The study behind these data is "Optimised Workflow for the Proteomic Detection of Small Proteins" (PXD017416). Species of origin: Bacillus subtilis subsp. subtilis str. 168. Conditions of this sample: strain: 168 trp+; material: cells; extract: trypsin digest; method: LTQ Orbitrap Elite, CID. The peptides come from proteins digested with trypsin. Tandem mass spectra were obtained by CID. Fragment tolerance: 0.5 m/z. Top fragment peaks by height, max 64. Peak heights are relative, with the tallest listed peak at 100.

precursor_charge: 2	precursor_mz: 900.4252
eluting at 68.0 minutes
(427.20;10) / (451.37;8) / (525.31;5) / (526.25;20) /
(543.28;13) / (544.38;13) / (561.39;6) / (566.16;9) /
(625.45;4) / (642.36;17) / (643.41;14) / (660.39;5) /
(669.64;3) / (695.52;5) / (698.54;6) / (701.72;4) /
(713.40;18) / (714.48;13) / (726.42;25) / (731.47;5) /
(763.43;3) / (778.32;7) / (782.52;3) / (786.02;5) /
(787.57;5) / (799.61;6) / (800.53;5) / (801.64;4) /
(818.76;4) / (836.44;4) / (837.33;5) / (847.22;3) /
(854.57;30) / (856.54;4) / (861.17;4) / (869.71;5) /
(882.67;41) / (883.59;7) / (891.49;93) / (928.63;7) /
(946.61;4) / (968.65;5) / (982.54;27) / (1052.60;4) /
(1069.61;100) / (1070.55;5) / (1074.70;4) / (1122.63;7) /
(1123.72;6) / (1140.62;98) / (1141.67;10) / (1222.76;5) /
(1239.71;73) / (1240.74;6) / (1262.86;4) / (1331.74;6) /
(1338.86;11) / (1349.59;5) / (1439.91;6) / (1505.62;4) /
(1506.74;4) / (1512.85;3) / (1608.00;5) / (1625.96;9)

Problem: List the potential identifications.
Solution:
1. QTMTVVASQQC(cam)DYLR | 0.99

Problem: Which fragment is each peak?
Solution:
y3: 451.37
y8-H2O++: 526.25
b5-H2O: 543.28
b5: 561.39
b6-H2O: 642.36
b6: 660.39
b7-H2O: 713.40
y5: 726.42
b7: 731.47
y13++: 786.02
y6: 854.57
precursor-H2O++: 891.49
b9-H2O: 928.63
b9: 946.61
y7: 982.54
y8-NH3: 1052.60
y8: 1069.61
y8 iso1: 1070.55
b10: 1074.70
y9-H2O: 1122.63
y9: 1140.62
y9 iso1: 1141.67
y10: 1239.71
y10 iso1: 1240.74
b12-H2O: 1331.74
y11: 1338.86
b12: 1349.59
y12: 1439.91
b13: 1512.85
b14: 1625.96

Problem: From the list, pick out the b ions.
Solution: b5, b6, b7, b9, b10, b12, b13 and b14.

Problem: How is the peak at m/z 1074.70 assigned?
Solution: The annotation at m/z 1074.70 is b10, which stands for the first 10 residues (QTMTVVASQQ), charge 1+.

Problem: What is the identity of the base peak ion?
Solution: m/z 1069.61 represents y8, namely the last 8 residues (SQQCDYLR), charge 1+.